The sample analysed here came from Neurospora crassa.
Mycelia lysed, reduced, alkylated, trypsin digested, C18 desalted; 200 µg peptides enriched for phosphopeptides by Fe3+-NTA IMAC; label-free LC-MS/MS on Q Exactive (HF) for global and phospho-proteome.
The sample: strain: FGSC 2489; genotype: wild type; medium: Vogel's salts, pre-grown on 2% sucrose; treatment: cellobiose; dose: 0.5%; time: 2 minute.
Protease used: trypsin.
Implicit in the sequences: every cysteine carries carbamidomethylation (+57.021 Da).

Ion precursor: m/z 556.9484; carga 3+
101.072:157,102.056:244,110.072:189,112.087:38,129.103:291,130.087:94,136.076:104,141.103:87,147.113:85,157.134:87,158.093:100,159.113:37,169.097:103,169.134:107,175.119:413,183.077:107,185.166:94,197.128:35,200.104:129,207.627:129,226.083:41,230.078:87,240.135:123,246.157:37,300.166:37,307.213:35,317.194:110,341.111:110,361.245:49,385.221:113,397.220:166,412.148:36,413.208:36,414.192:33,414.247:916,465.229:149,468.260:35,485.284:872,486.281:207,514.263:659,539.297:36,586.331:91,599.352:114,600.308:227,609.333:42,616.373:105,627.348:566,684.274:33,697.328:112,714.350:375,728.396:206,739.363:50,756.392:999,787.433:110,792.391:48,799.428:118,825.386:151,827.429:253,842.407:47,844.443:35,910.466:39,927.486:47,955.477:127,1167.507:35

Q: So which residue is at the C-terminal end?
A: R = arginine.

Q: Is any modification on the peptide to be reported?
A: No modification to report.

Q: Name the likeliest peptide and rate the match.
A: RVEELEAQNDAPAAR (confident, 99%)

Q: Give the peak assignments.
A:
101.072 imm(Q)
102.056 imm(E)
112.087 imm(R-NH3)
141.103 internal AP-CO
158.093 y1-NH3
169.097 internal AP
175.119 y1
200.104 internal AQ
207.627 y4++
230.078 internal ND
240.135 internal APA
246.157 y2
300.166 y3-NH3
317.194 y3
385.221 b3
397.220 y4-NH3
414.247 y4
468.260 y5-NH3
485.284 y5
514.263 b4
599.352 a5
600.308 y6
609.333 b5-H2O
627.348 b5
697.328 y7-NH3
714.350 y7
728.396 a6
739.363 b6-NH3
756.392 b6
799.428 a7
825.386 y8-NH3
827.429 b7
842.407 y8
927.486 a8
955.477 b8

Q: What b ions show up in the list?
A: b3, b4, b5, b6, b7 and b8.

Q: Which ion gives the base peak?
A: The ion at m/z 756.392 is b6, corresponding to the first 6 residues (RVEELE), charge 1+.